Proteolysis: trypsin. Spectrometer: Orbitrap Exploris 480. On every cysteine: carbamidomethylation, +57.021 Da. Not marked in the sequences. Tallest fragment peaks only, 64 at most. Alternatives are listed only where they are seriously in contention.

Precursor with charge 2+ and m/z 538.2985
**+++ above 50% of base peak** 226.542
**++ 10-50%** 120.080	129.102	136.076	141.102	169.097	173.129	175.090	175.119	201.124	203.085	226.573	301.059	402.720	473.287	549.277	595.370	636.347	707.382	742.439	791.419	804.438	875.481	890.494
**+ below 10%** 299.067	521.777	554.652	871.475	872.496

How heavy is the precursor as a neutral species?
The m/z less the proton mass (1.00728), all multiplied by 2, is 1074.582 Da.

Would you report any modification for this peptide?
No.

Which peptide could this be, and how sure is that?
SLAPAYGALGR [99%]

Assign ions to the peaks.
  175.119 y_1
  473.287 y_5
  636.347 y_6
  707.382 y_7
  804.438 y_8
  402.720 y_8 2+
  875.481 y_9
  201.124 b_2
  173.129 a_2
  141.102 int. AP-CO
  169.097 int. AP
  136.076 Imm-Y

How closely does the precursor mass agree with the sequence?
Computed m/z 538.2984, giving +0.2 ppm error.

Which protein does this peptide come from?
AB hydrolase-1 domain-containing protein (FOMPIDRAFT_1036614, S8E782, Fomitopsis schrenkii), residues 259 to 269.

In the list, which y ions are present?
y1, y5, y6, y7, y8 and y9.